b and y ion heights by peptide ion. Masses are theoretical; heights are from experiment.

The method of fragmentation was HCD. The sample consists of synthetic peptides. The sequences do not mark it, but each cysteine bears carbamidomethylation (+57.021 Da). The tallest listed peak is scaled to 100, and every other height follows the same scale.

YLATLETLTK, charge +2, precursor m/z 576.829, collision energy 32
147.113(3%) (y1+)
248.160(8%) (y2+)
277.155(47%) (b2+)
348.192(6%) (b3+)
352.713(1%) (y6++)
361.245(7%) (y3+)
403.237(1%) (y7++)
449.239(1%) (b4+)
462.292(15%) (y4+)
495.298(1%) (y9++)
591.335(13%) (y5+)
691.366(1%) (b6+)
704.419(16%) (y6+)
805.467(29%) (y7+)
876.504(100%) (y8+)
989.588(11%) (y9+)

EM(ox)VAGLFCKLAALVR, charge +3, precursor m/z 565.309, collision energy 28
175.119(4%) (y1+)
229.658(1%) (y4++)
265.176(1%) (y5++)
274.187(2%) (y2+)
277.085(10%) (b2+)
376.154(4%) (b3+)
385.766(4%) (y7++)
387.271(5%) (y3+)
447.191(1%) (b4+)
458.309(17%) (y4+)
465.781(9%) (y8++)
529.346(24%) (y5+)
539.315(24%) (y9++)
595.858(9%) (y10++)
617.296(1%) (b6+)
618.809(1%) (b11++)
624.368(85%) (y11++)
642.430(15%) (y6+)
659.887(100%) (y12++)
709.421(84%) (y13++)
764.365(1%) (b7+)
770.525(5%) (y7+)
782.939(2%) (y14++)
924.395(1%) (b8+)
930.555(5%) (y8+)
1077.624(3%) (y9+)
1247.729(1%) (y11+)

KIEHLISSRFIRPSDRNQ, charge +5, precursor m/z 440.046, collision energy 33
147.076(6%) (y1+)
242.186(1%) (b2+)
254.648(4%) (b4++)
261.119(1%) (y2+)
311.190(1%) (b5++)
358.670(3%) (y6++)
367.732(1%) (b6++)
371.229(2%) (b3+)
417.220(5%) (y3+)
430.234(2%) (y10+++)
442.263(1%) (b11+++)
459.244(3%) (y11+++)
488.255(52%) (y12+++)
493.262(6%) (y8++)
508.288(12%) (b4+)
525.950(100%) (y13+++)
532.247(1%) (y4+)
563.645(65%) (y14+++)
566.797(6%) (y9++)
609.331(32%) (y15+++)
619.279(1%) (y5+)
621.372(1%) (b5+)
652.345(22%) (y16+++)
716.332(6%) (y6+)
731.879(1%) (y12++)
788.421(1%) (y13++)
844.963(1%) (y14++)

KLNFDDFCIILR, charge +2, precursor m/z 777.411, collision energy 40
175.119(84%) (y1+)
242.186(15%) (b2+)
288.203(24%) (y2+)
356.229(8%) (b3+)
401.287(25%) (y3+)
503.298(3%) (b4+)
514.371(17%) (y4+)
618.325(4%) (b5+)
674.402(28%) (y5+)
733.352(4%) (b6+)
821.470(100%) (y6+)
880.420(3%) (b7+)
936.497(67%) (y7+)
1040.451(3%) (b8+)
1051.524(55%) (y8+)
1153.535(2%) (b9+)
1198.593(39%) (y9+)
1312.635(59%) (y10+)
1425.719(22%) (y11+)

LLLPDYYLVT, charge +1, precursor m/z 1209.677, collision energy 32
219.134(8%) (y2+)
227.175(100%) (b2+)
332.218(2%) (y3+)
340.259(35%) (b3+)
437.312(3%) (b4+)
495.281(2%) (y4+)
552.339(6%) (b5+)
658.345(1%) (y5+)
715.403(29%) (b6+)
870.424(22%) (y7+)
878.466(90%) (b7+)
983.508(6%) (y8+)
991.550(14%) (b8+)
1090.618(3%) (b9+)

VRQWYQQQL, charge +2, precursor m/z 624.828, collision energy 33
132.102(12%) (y1+)
256.177(17%) (b2+)
260.160(11%) (y2+)
285.661(4%) (b4++)
384.235(19%) (b3+)
388.219(4%) (y3+)
431.222(13%) (b6++)
495.251(10%) (b7++)
559.281(4%) (b8++)
570.315(61%) (b4+)
733.378(100%) (b5+)
861.437(97%) (b6+)
989.495(57%) (b7+)
1117.554(8%) (b8+)

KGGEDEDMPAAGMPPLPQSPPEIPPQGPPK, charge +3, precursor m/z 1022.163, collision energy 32
147.113(9%) (y1+)
171.113(3%) (y3++)
244.166(6%) (y2+)
341.218(15%) (y3+)
398.240(11%) (y4+)
487.215(4%) (b5+)
526.298(4%) (y5+)
551.229(5%) (b11++)
578.822(51%) (y11++)
579.740(7%) (b12++)
623.351(9%) (y6+)
720.404(100%) (y7+)
731.284(8%) (b7+)
734.893(10%) (y14++)
833.488(9%) (y8+)
862.325(17%) (b8+)
888.488(68%) (y17++)
1059.583(16%) (y10+)
1101.452(10%) (b11+)
1156.636(41%) (y11+)
1243.668(17%) (y12+)
1289.514(59%) (b13+)
1468.779(16%) (y14+)
1596.703(16%) (b16+)

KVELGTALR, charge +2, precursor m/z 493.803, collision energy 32
175.119(11%) (y1+)
228.171(8%) (b2+)
288.203(1%) (y2+)
357.213(4%) (b3+)
359.240(2%) (y3+)
460.288(4%) (y4+)
470.297(3%) (b4+)
517.309(33%) (y5+)
527.319(1%) (b5+)
630.393(33%) (y6+)
699.404(1%) (b7+)
759.436(100%) (y7+)
812.488(1%) (b8+)
858.504(56%) (y8+)

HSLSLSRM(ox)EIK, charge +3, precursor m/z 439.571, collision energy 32
147.113(97%) (y1+)
225.098(65%) (b2+)
260.197(67%) (y2+)
338.182(14%) (b3+)
390.208(53%) (y6++)
391.219(10%) (b7++)
425.214(23%) (b4+)
464.737(8%) (b8++)
490.266(15%) (y8++)
529.258(100%) (b9++)
546.808(20%) (y9++)
585.800(16%) (b10++)
590.324(60%) (y10++)
779.408(8%) (y6+)
979.524(8%) (y8+)

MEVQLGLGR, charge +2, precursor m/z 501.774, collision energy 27
175.119(3%) (y1+)
201.627(1%) (y4++)
232.140(11%) (y2+)
261.090(100%) (b2+)
322.198(3%) (y6++)
345.224(5%) (y3+)
360.159(19%) (b3+)
371.732(13%) (y7++)
402.246(62%) (y4+)
436.253(1%) (y8++)
488.217(9%) (b4+)
515.330(55%) (y5+)
601.301(4%) (b5+)
643.389(54%) (y6+)
658.323(1%) (b6+)
742.457(65%) (y7+)
771.407(1%) (b7+)
871.500(17%) (y8+)

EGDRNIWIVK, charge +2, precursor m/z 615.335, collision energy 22
147.113(81%) (y1+)
246.181(88%) (y2+)
359.265(18%) (y3+)
436.206(40%) (b7++)
464.790(34%) (y7++)
492.749(47%) (b8++)
542.283(23%) (b9++)
545.345(17%) (y4+)
550.814(93%) (y9++)
685.326(18%) (b6+)
871.406(54%) (b7+)
984.490(100%) (b8+)
1083.558(89%) (b9+)

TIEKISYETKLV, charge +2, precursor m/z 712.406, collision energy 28
215.139(64%) (b2+)
231.170(29%) (y2+)
359.265(24%) (y3+)
460.313(29%) (y4+)
585.361(59%) (b5+)
597.324(25%) (b10++)
605.340(21%) (y10++)
653.866(100%) (b11++)
835.456(28%) (b7+)
839.451(52%) (y7+)
952.535(23%) (y8+)
964.499(47%) (b8+)
1065.546(55%) (b9+)
1080.630(21%) (y9+)
1193.641(45%) (b10+)
1209.672(34%) (y10+)

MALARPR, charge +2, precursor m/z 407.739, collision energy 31
175.119(43%) (y1+)
203.085(100%) (b2+)
250.159(9%) (y4++)
272.172(49%) (y2+)
306.701(49%) (y5++)
316.169(24%) (b3+)
342.219(77%) (y6++)
387.206(4%) (b4+)
428.273(8%) (y3+)
499.310(42%) (y4+)
543.307(21%) (b5+)
612.394(50%) (y5+)
640.360(13%) (b6+)
683.431(50%) (y6+)

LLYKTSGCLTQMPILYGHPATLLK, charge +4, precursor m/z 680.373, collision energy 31
147.113(26%) (y1+)
187.144(6%) (y3++)
227.175(41%) (b2+)
260.197(12%) (y2+)
373.281(3%) (y3+)
390.239(6%) (b3+)
390.242(6%) (y7++)
418.753(4%) (y8++)
441.599(15%) (y12+++)
462.236(9%) (b8++)
474.329(4%) (y4+)
485.279(3%) (y13+++)
500.285(11%) (y9++)
518.778(6%) (b9++)
556.827(20%) (y10++)
569.302(14%) (b10++)
613.369(9%) (y11++)
633.332(3%) (b11++)
642.419(31%) (y6+)
661.895(100%) (y12++)
698.852(4%) (b12++)
727.415(39%) (y13++)
747.378(6%) (b13++)
763.435(4%) (b7+)
779.477(8%) (y7+)
791.445(9%) (y14++)
831.440(11%) (y22+++)
836.499(24%) (y8+)
923.466(24%) (b8+)
999.562(29%) (y9+)
1036.550(11%) (b9+)
1112.646(17%) (y10+)
1322.783(19%) (y12+)